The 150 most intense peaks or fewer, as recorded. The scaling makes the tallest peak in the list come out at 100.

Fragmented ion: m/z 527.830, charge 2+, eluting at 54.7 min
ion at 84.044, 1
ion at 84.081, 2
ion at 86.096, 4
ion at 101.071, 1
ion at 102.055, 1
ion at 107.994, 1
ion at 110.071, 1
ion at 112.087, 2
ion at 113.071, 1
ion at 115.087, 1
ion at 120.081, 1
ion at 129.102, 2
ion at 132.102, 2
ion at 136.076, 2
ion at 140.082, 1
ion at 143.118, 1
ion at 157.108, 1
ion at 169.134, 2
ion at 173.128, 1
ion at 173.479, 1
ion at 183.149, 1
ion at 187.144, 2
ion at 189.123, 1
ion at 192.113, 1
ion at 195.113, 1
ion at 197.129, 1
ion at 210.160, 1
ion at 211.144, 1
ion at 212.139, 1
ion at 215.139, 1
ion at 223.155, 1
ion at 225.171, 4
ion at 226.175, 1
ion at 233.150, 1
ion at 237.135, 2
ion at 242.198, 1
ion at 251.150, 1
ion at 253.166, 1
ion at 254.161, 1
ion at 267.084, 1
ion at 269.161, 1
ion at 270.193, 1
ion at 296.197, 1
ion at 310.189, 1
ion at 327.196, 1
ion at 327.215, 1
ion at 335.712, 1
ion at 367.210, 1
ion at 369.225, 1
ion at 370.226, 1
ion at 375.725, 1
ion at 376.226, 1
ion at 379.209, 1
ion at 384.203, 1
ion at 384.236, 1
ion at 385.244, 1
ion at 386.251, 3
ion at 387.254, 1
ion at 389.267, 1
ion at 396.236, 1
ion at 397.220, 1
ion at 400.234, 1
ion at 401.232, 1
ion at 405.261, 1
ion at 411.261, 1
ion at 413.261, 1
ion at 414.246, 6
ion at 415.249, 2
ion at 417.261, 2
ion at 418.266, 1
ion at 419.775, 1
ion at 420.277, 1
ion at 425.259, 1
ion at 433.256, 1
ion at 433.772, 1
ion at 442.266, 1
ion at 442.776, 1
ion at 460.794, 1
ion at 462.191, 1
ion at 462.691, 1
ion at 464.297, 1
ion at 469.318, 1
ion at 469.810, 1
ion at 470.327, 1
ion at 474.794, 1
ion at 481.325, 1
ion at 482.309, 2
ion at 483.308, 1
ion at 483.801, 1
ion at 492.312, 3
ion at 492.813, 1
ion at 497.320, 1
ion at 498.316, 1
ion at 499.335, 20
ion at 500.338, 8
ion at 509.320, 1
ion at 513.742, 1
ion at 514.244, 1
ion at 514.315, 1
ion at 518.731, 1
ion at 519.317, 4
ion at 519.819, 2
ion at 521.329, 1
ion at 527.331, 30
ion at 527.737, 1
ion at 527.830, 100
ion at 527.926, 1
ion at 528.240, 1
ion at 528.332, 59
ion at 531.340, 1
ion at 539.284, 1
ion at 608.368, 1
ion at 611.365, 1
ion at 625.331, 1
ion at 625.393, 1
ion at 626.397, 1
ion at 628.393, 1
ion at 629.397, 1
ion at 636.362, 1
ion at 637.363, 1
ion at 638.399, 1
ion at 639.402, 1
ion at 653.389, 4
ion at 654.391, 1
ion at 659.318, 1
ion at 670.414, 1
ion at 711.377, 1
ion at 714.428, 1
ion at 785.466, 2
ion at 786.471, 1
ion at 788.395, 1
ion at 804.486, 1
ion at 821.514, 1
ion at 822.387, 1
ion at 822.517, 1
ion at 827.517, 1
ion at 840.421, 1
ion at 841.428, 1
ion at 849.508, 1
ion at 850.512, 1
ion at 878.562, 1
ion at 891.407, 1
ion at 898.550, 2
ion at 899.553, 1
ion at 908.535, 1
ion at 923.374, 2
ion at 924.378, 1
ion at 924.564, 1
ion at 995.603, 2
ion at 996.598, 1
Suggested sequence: RLFPRPVVA, almost certain, 99%
Chemical formula: C50H83N15O10 | Monoisotopic mass: 1053.6447 Da | Explained intensity: 58% | Organism: Homo sapiens | Observed mass: 1053.645 Da | Residues whose order the peaks leave open: V8-A9
Annotated peaks: 527.830 -> p^2 | 528.332 -> p^2+i | 86.096 -> L/I immonium | 653.389 -> b_5-NH3 | 519.317 -> p-NH3^2 | 417.261 -> b_3 | 112.087 -> R-NH3 immonium | 519.819 -> p-NH3^2+i | 898.550 -> y_8 | 785.466 -> y_7 | 849.508 -> b_7-NH3 | 638.399 -> y_6 | 253.166 -> b_2-NH3 | 375.725 -> b_6-NH3^2 | 120.081 -> F immonium | 335.712 -> b_5^2 | 654.391 -> b_5-NH3+i | 389.267 -> a_3 | 270.193 -> b_2 | 189.123 -> y_2 | 400.234 -> b_3-NH3 | 899.553 -> y_8+i | 384.236 -> b_6^2 | 786.471 -> y_7+i | 433.772 -> b_7^2 | 514.315 -> b_4 | 385.244 -> y_4 | 850.512 -> b_7-NH3+i | 242.198 -> a_2 | 401.232 -> int(FPR) | 639.402 -> y_6+i | 418.266 -> b_3+i | 296.197 -> int(PVV) | 376.226 -> b_6-NH3^2+i | 670.414 -> b_5 | 327.196 -> b_5-NH3^2 | 425.259 -> b_7-NH3^2 | 474.794 -> b_8-NH3^2

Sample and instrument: Organism: Homo sapiens. Sample conditions: run type: fraction series; strain: SK-N-MC expressing HLA-A*02:01; material: cells; health: Ewing sarcoma; treatment: interferon gamma; dose: 100 IU/mL; time: 24 h; extract: HLA class I peptides (bb7.2 immunoprecipitation); fraction: 10. Take into account that no protease digestion was applied to these peptides. Fragmentation: HCD; instrument: Orbitrap Fusion.